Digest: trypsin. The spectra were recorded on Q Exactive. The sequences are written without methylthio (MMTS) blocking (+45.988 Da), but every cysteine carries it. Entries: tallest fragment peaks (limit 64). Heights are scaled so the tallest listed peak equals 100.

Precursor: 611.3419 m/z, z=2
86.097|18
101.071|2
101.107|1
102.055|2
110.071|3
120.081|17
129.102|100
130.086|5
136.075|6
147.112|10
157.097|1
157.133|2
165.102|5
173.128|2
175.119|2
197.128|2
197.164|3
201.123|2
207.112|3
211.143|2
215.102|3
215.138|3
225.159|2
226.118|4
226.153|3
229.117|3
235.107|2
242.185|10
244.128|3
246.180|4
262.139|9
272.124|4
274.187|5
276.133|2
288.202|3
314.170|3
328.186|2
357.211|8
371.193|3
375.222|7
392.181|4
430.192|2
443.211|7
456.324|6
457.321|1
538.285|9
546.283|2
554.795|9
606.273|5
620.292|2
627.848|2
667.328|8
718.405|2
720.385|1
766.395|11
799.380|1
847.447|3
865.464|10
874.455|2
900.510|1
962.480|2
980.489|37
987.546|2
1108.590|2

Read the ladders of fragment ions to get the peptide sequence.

The uncharged mass of the precursor at m/z 611.3419 (2+) is 1220.669 Da.

Reading from the C-terminal end, the y series starts at water plus a proton (19.018):
y1 147.112: +128.094 = K
y2 262.139: +115.027 = D
y3 375.222: +113.083 = L/I
y4 538.285: +163.063 = Y
y5 667.328: +129.043 = E
y6 766.395: +99.067 = V
y7 865.464: +99.069 = V
y8 980.489: +115.025 = D
y9 1108.590: +128.101 = K
Going from the last y ion to the whole peptide (MH+): 113.09 = L/I

The b ions, taken from the N-terminus, build up from a proton (1.007):
b2 242.185: +241.178 = possibly K + L/I (order not shown)
b3 357.211: +115.026 = D
b 847.447: +490.236 = a gap that this step does not resolve
Subtract the last b ion from the whole peptide (MH+, less water): 356.22 = a gap that this step does not resolve

The matched sequence, LKDVVEYLDK, has a theoretical mass of 1220.665 Da. The ladders do not distinguish L from I.

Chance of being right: 99%
Matched peaks: y1 at 147.112, y2 at 262.139, y3 at 375.222, y4 at 538.285, y5 at 667.328, y6 at 766.395, y7 at 865.464, y8 at 980.489, y9 at 1108.590, y9(2+) at 554.795, b2 at 242.185, b3 at 357.211, b7 at 847.447, y1-H2O at 129.102, y1-NH3 at 130.086, y2-H2O at 244.128, y8-H2O at 962.480, y9-NH3(2+) at 546.283, b2-NH3 at 225.159, int(VE-CO) at 201.123, int(DV) at 215.102, int(VE) at 229.117, int(DVV) at 314.170, int(VVE) at 328.186, int(VEY) at 392.181, int(DVVE) at 443.211, immonium L/I at 86.097, immonium K at 101.107, immonium E at 102.055, immonium Y at 136.075